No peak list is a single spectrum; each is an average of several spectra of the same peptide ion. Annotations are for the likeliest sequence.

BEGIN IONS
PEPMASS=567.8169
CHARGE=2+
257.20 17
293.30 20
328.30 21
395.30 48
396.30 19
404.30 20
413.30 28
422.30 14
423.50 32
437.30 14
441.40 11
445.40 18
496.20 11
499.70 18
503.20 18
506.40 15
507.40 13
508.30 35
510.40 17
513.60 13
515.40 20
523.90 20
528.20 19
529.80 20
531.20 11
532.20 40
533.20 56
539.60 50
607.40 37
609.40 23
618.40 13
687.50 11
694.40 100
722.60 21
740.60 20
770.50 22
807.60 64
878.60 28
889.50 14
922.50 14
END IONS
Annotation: b4 at 257.20, b5 at 328.30, y3 at 395.30, y7^2 at 404.30, b6 at 441.40, y4 at 508.30, b7-H2O at 510.40, b7 at 528.20, y11^2 at 539.60, y5 at 607.40, b8-H2O at 609.40, y6 at 694.40, b9-H2O at 722.60, b9 at 740.60, y7 at 807.60, y8 at 878.60
Sequence: GAGAAISVLGYR
ID confidence: 99%
Alternatives: none found
Elemental formula: C50H83N15O15
Matched intensity: 53%
Bonds covered: 7 of 11
Stretches of unproven order: A2-A4, G10-R12

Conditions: The origin of the sample is Escherichia coli. The technique used to fragment the peptides was CID. Fragment tolerance: 0.5 m/z.